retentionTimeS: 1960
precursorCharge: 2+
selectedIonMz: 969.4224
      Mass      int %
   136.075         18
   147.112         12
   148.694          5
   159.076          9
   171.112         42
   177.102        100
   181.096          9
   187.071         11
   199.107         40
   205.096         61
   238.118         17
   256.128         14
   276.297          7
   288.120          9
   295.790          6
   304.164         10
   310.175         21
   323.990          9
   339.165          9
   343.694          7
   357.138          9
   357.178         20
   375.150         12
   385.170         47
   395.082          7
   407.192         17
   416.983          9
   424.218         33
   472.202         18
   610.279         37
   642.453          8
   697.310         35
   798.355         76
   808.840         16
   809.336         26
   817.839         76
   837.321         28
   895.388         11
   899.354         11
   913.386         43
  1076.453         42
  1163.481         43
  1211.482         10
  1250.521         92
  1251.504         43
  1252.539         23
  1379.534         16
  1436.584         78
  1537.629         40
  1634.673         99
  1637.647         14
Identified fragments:
m/z 147.112: y_1 +K
m/z 310.175: y_2 +Y
m/z 424.218: y_3 +N
m/z 610.279: y_5 +GE
m/z 697.310: y_6 +S
m/z 798.355: y_7 +T
m/z 913.386: y_8 +D
m/z 1076.453: y_9 +Y
m/z 1163.481: y_10 +S
m/z 1250.521: y_11 +S
m/z 1379.534: y_12 +E
m/z 1436.584: y_13 +G
m/z 1537.629: y_14 +T
m/z 1634.673: y_15 +P
m/z 817.839: y_15++
m/z 205.096: b_2 +GF
m/z 304.164: b_3 +V
m/z 407.192: y_3-NH3
m/z 895.388: y_8-H2O
m/z 808.840: y_15-H2O++
m/z 809.336: y_15-NH3++
m/z 177.102: a_2
m/z 159.076: TG internal
m/z 171.112: PT-CO internal
m/z 181.096: PT-H2O internal
m/z 187.071: GE internal
m/z 199.107: PT internal
m/z 238.118: PTG-H2O internal
m/z 256.128: PTG internal
m/z 288.120: TGE internal
m/z 375.150: TGES internal
m/z 385.170: PTGE internal
m/z 472.202: PTGES internal
m/z 136.075: imm. Y
Proposed sequence: GFVPTGESSYDTSGENYK
Posterior probability: 99%
Modified residues: none
Elemental formula: C84H120N20O33
Monoisotopic mass: 1936.8327 Da
Share of listed intensity explained: 85%
Backbone bonds with an ion: 15 of 17
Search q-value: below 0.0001

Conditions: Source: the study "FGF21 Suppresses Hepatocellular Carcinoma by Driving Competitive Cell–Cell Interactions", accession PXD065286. The biological source of the sample is Canis lupus familiaris. Conditions of this sample: strain: MDCK; material: cells; genotype: FLAG-tagged ASK1 stable expression with tetracycline-inducible Scrib shRNA; extract: biotin switch, anti-FLAG immunoprecipitation of ASK1, trypsin digest. Digestion of the proteins employed trypsin. Which instrument? Q Exactive.